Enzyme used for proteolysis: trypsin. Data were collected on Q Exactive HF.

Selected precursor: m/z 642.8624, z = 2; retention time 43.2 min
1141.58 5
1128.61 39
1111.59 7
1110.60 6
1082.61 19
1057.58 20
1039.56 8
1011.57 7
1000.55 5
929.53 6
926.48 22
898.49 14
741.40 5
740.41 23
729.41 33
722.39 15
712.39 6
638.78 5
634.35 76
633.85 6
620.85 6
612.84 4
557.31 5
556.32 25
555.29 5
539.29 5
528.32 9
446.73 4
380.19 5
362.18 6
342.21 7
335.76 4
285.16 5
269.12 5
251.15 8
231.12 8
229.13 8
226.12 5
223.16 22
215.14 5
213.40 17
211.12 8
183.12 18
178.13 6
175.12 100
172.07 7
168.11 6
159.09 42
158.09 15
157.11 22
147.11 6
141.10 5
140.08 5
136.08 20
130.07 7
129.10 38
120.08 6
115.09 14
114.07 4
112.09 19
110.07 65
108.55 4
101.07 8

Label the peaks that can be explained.
  175.12 y1 +R
  729.41 y6
  929.53 y8 +TV
  1000.55 y9 +A
  1057.58 y10 +G
  1128.61 y11 +A
  556.32 b6
  740.41 b8 +PS
  926.48 b9 +W
  1039.56 b10 +L
  1110.60 b11 +A
  157.11 y1-H2O
  158.09 y1-NH3
  229.13 y2-NH3
  342.21 y3-NH3
  1111.59 y11-NH3
  211.12 b2-NH3
  539.29 b6-NH3
  722.39 b8-H2O
  528.32 a6
  898.49 a9
  1011.57 a10
  1082.61 a11
  633.85 p-H2O++
  634.35 p-NH3++
  555.29 internal PSWLA
  112.09 immonium R-NH3
  159.09 immonium W

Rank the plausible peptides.
RAGATVPSWLAR
Confidence: 0.99